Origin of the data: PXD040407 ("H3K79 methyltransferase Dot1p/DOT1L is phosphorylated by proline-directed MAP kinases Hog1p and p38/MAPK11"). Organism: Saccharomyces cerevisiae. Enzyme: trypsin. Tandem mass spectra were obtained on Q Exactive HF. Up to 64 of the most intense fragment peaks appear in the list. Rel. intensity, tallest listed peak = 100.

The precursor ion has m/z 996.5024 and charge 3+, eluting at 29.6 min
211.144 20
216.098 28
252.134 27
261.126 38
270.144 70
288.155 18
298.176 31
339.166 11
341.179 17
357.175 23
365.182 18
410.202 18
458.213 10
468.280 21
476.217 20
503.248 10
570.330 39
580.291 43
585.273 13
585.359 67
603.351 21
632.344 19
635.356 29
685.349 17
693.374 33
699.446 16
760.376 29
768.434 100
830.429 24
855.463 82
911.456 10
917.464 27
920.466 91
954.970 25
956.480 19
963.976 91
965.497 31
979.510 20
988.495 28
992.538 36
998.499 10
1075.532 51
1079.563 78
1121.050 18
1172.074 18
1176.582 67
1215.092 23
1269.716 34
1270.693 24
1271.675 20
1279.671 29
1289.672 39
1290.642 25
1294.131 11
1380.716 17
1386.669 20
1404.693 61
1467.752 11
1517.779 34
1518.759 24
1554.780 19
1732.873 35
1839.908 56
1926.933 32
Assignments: 570.330 = y5, 768.434 = y7 +PT, 855.463 = y8 +S, 1079.563 = y10 +SH, 1279.671 = y12 +SI, 1380.716 = y13 +T, 1467.752 = y14 +S, 1554.780 = y15 +S, 1839.908 = y18 +PST, 920.466 = y18^2, 1926.933 = y19 +S, 963.976 = y19^2, 1121.050 = y22^2 +SNI, 1215.092 = y24^2 +ST, 1294.131 = y26^2 +SA, 288.155 = b3 +LSS, 911.456 = y18-18^2, 954.970 = y19-18^2, 270.144 = b3-18, 298.176 = int(ISP)
Candidates:
1) LSSLSASTSNISPSTSSTSISHSPTPANLR	very strong
Mods: none; Elemental formula: C123H207N37O49; Calculated monoisotopic mass: 2986.4843 Da; Error: +0.3 ppm; Share of listed intensity explained: 42%; Backbone bonds with an ion: 14 of 29; Protein: Protein LDB19 (LDB19, Q12502); Location: 102-131; Species: Saccharomyces cerevisiae; Neutral mass: 2986.485 Da; Order not shown by the fragments: L1-S3, S5-A6, S7-T8, S9-I11, P13-T15, S19-I20, S21-H22, P24-T25, P26-R30